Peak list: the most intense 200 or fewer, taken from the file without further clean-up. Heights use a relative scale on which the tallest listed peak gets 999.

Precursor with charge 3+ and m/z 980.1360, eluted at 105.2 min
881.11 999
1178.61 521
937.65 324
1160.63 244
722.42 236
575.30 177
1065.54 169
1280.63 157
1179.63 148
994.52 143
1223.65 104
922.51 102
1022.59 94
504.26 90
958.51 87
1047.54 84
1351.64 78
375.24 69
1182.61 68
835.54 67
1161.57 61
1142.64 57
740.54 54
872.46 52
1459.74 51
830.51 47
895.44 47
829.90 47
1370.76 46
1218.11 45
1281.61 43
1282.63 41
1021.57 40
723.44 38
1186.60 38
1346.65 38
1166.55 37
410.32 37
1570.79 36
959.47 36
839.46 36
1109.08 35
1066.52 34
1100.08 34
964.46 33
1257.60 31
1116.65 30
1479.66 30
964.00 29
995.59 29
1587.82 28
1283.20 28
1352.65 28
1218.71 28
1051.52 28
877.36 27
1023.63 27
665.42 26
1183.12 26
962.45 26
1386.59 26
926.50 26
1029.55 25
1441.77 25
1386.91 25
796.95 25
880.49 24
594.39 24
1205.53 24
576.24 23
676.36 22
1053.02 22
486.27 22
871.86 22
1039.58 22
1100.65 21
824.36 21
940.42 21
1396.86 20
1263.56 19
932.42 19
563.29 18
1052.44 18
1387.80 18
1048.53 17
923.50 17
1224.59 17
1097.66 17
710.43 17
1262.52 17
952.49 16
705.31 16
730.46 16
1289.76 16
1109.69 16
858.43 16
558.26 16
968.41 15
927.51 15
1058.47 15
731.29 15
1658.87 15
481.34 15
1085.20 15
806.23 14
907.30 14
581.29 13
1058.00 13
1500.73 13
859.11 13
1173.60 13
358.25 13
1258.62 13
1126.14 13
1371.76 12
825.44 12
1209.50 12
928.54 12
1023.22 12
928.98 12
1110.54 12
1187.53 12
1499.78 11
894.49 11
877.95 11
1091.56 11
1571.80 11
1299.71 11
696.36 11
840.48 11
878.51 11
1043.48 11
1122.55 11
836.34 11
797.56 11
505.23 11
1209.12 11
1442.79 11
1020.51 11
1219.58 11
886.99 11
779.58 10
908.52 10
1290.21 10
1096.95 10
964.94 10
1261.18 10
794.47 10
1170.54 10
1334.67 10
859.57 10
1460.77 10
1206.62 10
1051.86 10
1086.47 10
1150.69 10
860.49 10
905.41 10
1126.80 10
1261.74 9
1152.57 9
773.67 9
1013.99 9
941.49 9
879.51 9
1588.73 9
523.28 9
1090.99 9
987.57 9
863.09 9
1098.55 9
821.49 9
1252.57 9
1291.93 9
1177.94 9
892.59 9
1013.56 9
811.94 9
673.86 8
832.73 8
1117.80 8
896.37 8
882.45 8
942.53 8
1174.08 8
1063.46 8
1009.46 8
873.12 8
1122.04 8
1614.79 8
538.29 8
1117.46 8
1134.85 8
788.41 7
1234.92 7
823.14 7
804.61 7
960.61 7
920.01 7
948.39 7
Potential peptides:
1) GTTTGYDQAVALPALQAGGDESLFAENNK	99%
Mass error: -4.4 ppm
Intensity explained: 64%
Neutral mass: 2937.386 Da
Peak annotations: 375.24 y(3), 504.26 y(4), 575.30 y(5), 722.42 y(6), 835.54 y(7), 922.51 y(8), 1051.52 y(9), 1166.55 y(10), 1223.65 y(11), 1280.63 y(12), 1351.64 y(13), 676.36 y(13)^2, 1479.66 y(14), 740.54 y(14)^2, 796.95 y(15)^2, 881.11 y(17)^2, 937.65 y(18)^2, 1022.59 y(20)^2, 824.36 b(8), 895.44 b(9), 994.52 b(10), 1065.54 b(11), 1178.61 b(12), 1346.65 b(14), 1459.74 b(15), 1587.82 b(16), 1109.08 b(23)^2, 1182.61 b(24)^2, 1218.11 b(25)^2, 486.27 y(4)-H2O, 1047.54 b(11)-H2O, 1160.63 b(12)-H2O, 1257.60 b(13)-H2O, 1570.79 b(16)-NH3, 1100.08 b(23)-H2O^2, 505.23 y(4) isotope, 576.24 y(5) isotope, 723.44 y(6) isotope, 825.44 b(8) isotope, 896.37 b(9) isotope, 923.50 y(8) isotope, 995.59 b(10) isotope, 1048.53 b(11)-H2O isotope, 1066.52 b(11) isotope, 1224.59 y(11) isotope, 1258.62 b(13)-H2O isotope, 1281.61 y(12) isotope, 1352.65 y(13) isotope, 1460.77 b(15) isotope, 1571.80 b(16)-NH3 isotope, 1588.73 b(16) isotope

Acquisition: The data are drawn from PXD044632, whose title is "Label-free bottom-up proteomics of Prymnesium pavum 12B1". This sample is of Prymnesium parvum origin. Sample details: strain: 12B1; material: lyophilized cell pellet; extract: tryptic peptides (urea/SDS lysate). The digest was prepared with trypsin. Instrument: Orbitrap Fusion (fragmentation by CID). Fragment masses are of low resolution, good to about 0.5 m/z.